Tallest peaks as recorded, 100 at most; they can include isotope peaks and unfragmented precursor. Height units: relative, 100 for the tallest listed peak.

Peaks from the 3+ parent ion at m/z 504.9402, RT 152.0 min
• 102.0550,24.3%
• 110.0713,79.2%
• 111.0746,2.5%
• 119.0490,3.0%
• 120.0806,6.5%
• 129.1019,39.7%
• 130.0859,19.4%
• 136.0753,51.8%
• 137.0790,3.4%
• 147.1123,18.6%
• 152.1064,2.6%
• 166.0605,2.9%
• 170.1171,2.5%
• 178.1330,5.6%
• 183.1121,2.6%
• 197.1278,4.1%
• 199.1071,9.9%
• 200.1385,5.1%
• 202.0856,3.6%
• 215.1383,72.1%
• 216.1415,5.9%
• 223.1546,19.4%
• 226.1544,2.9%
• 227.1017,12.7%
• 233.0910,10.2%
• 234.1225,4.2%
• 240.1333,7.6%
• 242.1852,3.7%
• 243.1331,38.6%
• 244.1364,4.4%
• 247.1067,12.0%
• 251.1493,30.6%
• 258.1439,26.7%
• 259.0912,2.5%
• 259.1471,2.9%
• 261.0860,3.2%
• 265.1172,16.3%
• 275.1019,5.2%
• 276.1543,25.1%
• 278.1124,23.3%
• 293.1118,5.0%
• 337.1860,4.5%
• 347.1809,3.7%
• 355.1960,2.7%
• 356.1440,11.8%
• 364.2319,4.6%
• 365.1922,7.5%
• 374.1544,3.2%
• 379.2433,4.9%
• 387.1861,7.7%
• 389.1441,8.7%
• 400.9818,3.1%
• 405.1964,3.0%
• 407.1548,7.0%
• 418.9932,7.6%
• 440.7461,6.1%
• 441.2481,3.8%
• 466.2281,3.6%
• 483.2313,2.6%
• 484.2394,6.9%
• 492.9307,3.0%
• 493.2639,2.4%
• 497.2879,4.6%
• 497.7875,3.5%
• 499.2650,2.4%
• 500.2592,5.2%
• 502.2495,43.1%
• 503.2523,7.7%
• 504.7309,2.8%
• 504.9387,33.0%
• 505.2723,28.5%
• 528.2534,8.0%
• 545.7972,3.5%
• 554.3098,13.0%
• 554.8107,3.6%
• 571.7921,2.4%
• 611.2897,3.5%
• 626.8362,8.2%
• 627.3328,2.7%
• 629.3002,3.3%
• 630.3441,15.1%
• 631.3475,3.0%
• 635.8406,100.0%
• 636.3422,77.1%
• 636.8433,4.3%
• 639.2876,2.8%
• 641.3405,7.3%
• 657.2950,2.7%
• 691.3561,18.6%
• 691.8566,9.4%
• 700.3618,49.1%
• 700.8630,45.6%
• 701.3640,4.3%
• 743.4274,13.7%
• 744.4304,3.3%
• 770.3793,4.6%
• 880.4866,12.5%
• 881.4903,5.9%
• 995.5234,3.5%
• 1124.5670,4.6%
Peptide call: LEYNLHLKPEEK, high
Monoisotopic mass: 1511.7984 Da
Precursor error: +0.2 ppm
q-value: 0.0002
Protein's organism: Brugia malayi
Observed mass: 1511.799 Da
Order taken from the database: none
Peak annotations: 635.8406 [y10++] | 110.0713 [immonium H] | 636.3422 [y10++ 13C] | 215.1383 [a2] | 136.0753 [immonium Y] | 700.3618 [y11++] | 700.8630 [y11++ 13C] | 502.2495 [y4] | 129.1019 [y1-H2O] | 243.1331 [b2] | 504.9387 [prec+++] | 251.1493 [LH internal] | 505.2723 [prec+++ 13C] | 258.1439 [y2-H2O] | 276.1543 [y2] | 102.0550 [immonium E] | 278.1124 [YN internal] | 130.0859 [y1-NH3] | 223.1546 [LH-CO internal] | 691.3561 [y11-H2O++] | 147.1123 [y1] | 265.1172 [EY-CO internal] | 630.3441 [y5] | 743.4274 [y6] | 554.3098 [y9++] | 227.1017 [PE internal] | 880.4866 [y7] | 356.1440 [PEE internal] | 199.1071 [PE-CO internal] | 691.8566 [y11-H2O++ 13C] | 389.1441 [EYN-H2O internal] | 626.8362 [y10-H2O++] | 528.2534 [YNLH internal] | 387.1861 [y3-H2O] | 503.2523 [y4 13C] | 365.1922 [NLH internal] | 407.1548 [EYN internal] | 484.2394 [y4-H2O] | 440.7461 [y7++] | 881.4903 [y7 13C] | 216.1415 [a2 13C] | 275.1019 [EY-H2O internal] | 293.1118 [EY internal] | 379.2433 [HLK internal] | 497.2879 [y8++] | 770.3793 [b6] | 364.2319 [LHL internal] | 337.1860 [KPE-H2O internal] | 244.1364 [b2 13C] | 636.8433 [y10++ 13C2] | 701.3640 [y11++ 13C2] | 441.2481 [y7++ 13C] | 242.1852 [LK internal] | 554.8107 [y9++ 13C] | 497.7875 [y8++ 13C] | 137.0790 [immonium Y 13C] | 744.4304 [y6 13C] | 405.1964 [y3] | 631.3475 [y5 13C] | 259.1471 [y2-H2O 13C] | 226.1544 [KP internal] | 355.1960 [KPE internal] | 627.3328 [y10-H2O++ 13C] | 111.0746 [immonium H 13C] | 259.0912 [EE internal] | 499.2650 [prec-NH3+++]

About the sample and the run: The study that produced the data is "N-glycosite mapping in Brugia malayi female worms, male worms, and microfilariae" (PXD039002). The biological source of the sample is Brugia malayi. Sample conditions: material: whole worms; time: adult male; treatment: PNGase F deglycosylation in 18O water; extract: total tryptic peptides (no enrichment). For digestion, trypsin was used. Instrument for these spectra: Q Exactive.